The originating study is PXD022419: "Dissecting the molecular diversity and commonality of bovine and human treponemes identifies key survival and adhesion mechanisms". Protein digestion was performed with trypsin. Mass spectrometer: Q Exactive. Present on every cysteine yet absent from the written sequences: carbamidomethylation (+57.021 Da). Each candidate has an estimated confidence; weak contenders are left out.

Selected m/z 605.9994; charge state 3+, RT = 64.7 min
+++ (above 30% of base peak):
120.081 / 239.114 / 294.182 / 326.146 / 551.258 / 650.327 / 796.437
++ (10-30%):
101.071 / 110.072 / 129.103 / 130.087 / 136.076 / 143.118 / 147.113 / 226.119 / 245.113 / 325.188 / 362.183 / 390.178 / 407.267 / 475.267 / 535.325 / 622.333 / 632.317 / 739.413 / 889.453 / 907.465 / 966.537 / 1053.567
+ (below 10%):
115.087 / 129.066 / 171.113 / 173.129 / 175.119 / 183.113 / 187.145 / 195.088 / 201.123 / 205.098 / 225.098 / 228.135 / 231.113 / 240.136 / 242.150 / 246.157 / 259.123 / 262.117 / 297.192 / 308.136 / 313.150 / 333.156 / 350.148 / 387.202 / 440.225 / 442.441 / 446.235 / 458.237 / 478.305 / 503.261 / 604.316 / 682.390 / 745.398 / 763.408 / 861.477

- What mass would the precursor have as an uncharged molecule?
  1814.976 Da = 3 × (m/z − 1.00728).

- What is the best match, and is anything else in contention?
  1. THSPQVLSGIGGFGALFK (confidence 0.99)

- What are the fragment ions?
  147.113 -> y1; 294.182 -> y2; 407.267 -> y3; 478.305 -> y4; 535.325 -> y5; 682.390 -> y6; 739.413 -> y7; 796.437 -> y8; 966.537 -> y10; 1053.567 -> y11; 239.114 -> b2; 326.146 -> b3; 551.258 -> b5; 650.327 -> b6; 763.408 -> b7; 907.465 -> b9; 129.103 -> y1-H2O; 130.087 -> y1-NH3; 475.267 -> y10-NH3++; 308.136 -> b3-H2O; 632.317 -> b6-H2O; 745.398 -> b7-H2O; 889.453 -> b9-H2O; 622.333 -> a6; 129.066 -> int(GA); 143.118 -> int(GI-CO); 171.113 -> int(GI); 173.129 -> int(LS-CO); 183.113 -> int(LS-H2O); 201.123 -> int(LS); 205.098 -> int(GF); 225.098 -> int(HS); 226.119 -> int(PQ); 228.135 -> int(QV); 242.150 -> int(GAL); 262.117 -> int(GGF); 313.150 -> int(SPQ); 325.188 -> int(PQV); 333.156 -> int(GFGA); 101.071 -> imm Q; 110.072 -> imm H; 120.081 -> imm F

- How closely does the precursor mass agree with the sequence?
  Compared with the calculated m/z (605.9966), the error amounts to +4.6 ppm.

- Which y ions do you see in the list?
  y1, y2, y3, y4, y5, y6, y7, y8, y10 and y11.

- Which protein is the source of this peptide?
  Phosphoribosylformylglycinamidine cyclo-ligase (purM, A0A0B7GSA3, Treponema phagedenis), residues 29 to 46.